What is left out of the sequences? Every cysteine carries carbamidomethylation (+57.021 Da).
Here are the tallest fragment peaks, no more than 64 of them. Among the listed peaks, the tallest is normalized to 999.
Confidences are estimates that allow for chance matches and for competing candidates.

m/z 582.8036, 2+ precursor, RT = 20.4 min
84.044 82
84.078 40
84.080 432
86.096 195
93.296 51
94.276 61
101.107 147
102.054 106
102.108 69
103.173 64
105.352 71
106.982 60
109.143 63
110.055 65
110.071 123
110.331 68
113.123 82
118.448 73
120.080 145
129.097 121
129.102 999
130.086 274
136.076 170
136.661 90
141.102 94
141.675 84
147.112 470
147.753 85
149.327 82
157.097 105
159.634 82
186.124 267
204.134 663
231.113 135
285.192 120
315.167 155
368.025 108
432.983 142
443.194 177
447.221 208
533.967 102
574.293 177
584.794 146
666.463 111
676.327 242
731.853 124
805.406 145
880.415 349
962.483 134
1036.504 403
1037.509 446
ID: KGVGFTQNEGK
Assignment confidence: 99%
Next best: n/a
Mods: none
Monoisotopic mass: 1163.5935 Da
Explained intensity: 64%
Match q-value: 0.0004
Measured neutral mass: 1163.593 Da
Cleavage: one end was not made by the enzyme
Order taken from the database: G4-F5, T6-Q7, N8-E9
Annotation: 147.112 is y1, 204.134 is y2, 447.221 is y4, 676.327 is y6, 880.415 is y8, 1036.504 is y10, 186.124 is b2, 285.192 is b3, 129.102 is y1-H2O, 130.086 is y1-NH3, 315.167 is y3-H2O, 101.107 is a1, 574.293 is parent-NH3++, 157.097 is GV internal, 84.044 is immonium E-H2O, 84.080 is immonium K-NH3, 102.054 is immonium E, 120.080 is immonium F, 1037.509 is y10 M+1

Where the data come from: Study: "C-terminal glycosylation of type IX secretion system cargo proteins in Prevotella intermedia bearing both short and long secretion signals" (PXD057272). The sample was taken from Prevotella intermedia ATCC 25611 = DSM 20706. Conditions of this sample: strain: ATCC 25611; medium: brain-heart infusion and tryptic soy broth with hemin, vitamin K and cysteine; time: 24 h growth. The digesting enzyme was trypsin. The instrument in this experiment was Orbitrap Fusion Lumos.